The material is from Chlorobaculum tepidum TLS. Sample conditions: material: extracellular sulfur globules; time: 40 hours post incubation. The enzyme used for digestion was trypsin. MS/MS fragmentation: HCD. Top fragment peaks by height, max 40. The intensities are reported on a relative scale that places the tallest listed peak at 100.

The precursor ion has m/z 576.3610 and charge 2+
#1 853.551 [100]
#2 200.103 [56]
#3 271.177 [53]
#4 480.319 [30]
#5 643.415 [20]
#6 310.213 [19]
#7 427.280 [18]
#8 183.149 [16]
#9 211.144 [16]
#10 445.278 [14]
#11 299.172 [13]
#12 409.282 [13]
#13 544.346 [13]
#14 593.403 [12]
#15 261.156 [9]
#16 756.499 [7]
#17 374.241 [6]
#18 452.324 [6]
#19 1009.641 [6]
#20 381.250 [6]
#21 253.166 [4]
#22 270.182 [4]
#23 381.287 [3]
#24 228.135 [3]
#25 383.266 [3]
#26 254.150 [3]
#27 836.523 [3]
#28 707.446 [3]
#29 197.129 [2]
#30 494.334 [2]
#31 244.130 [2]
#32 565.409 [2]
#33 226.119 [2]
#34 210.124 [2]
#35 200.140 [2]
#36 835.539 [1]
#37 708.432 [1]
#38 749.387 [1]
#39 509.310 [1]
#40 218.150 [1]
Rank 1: AAGVPIVVAINK (confidence 99%)
Chemical formula: C53H94N14O14
Calculated mass: 1150.7074 Da
Backbone bonds with an ion: 9 of 11
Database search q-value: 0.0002
Observed mass: 1150.707 Da
Marked peaks:
mz,ion
261.16,y2
374.24,y3
445.28,y4
544.35,y5
643.42,y6
756.50,y7
853.55,y8
427.28,y8^2+
1009.64,y10
200.10,b3
299.17,b4
509.31,b6
707.45,b8
244.13,y2-NH3
836.52,y8-NH3
271.18,a4
183.15,PI-CO internal
197.13,VP internal
200.14,IN-CO internal
211.14,PI internal
228.14,IN internal
254.15,GVP internal
270.18,VVA internal
310.21,VPI internal
383.27,IVVA internal
409.28,VPIV internal
480.32,PIVVA internal
593.40,PIVVAI internal